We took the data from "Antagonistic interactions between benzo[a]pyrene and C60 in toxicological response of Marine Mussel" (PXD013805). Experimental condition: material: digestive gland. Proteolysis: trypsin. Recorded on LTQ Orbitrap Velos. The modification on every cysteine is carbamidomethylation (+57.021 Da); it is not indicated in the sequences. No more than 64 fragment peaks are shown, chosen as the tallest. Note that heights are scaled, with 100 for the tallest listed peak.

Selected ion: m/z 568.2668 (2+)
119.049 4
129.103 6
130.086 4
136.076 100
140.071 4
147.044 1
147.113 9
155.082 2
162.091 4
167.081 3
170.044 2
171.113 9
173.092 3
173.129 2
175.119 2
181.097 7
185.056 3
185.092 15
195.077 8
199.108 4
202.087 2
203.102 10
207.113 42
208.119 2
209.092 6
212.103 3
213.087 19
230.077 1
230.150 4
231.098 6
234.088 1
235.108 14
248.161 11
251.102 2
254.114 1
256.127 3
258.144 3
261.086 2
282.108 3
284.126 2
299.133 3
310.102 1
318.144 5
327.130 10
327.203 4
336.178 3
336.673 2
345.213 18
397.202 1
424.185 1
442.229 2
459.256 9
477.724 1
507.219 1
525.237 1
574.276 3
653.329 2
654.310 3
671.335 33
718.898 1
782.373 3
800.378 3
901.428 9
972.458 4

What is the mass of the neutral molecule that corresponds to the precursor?
1134.519 Da, where the mass equals 2 times (m/z − 1.00728).

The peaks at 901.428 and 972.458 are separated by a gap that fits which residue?
For a gap of 71.030, the match is alanine (A), with residue mass 71.037.

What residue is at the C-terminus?
Lysine, symbol K.

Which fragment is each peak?
| m/z | ion |
|---|---|
| 136.08 | imm. Y |
| 207.11 | a2 |
| 671.34 | y6 |
| 213.09 | internal PD |
| 345.21 | y3 |
| 185.09 | internal PD-CO |
| 235.11 | b2 |
| 248.16 | y2 |
| 327.13 | internal PDN |
| 203.10 | internal TE-CO |
| 901.43 | y8 |
| 171.11 | internal PT-CO |
| 147.11 | y1 |
| 459.26 | y4 |
| 181.10 | internal PT-H2O |
| 231.10 | internal TE |
| 129.10 | y1-H2O |
| 318.14 | b3-H2O |
| 230.15 | y2-H2O |
| 199.11 | internal PT |
| 130.09 | y1-NH3 |
| 972.46 | y9 |
| 327.20 | y3-H2O |
| 212.10 | internal NP |
| 800.38 | y7 |
| 173.09 | internal AT |
| 654.31 | y6-NH3 |
| 782.37 | y7-H2O |
| 574.28 | y5 |
| 155.08 | internal AT-H2O |
| 442.23 | y4-NH3 |
| 208.12 | a2 isotope |
| 653.33 | y6-H2O |
| 230.08 | internal DN |
| 424.19 | internal PDNP |
| 477.72 | y9-H2O++ |

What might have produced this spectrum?
1. YATEPDNPTK (99%)

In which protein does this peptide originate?
Large ribosomal subunit protein uL22 (MGAL_10B051120, A0A8B6EA63), residues 10 to 19.

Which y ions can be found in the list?
y1, y2, y3, y4, y5, y6, y7, y8 and y9.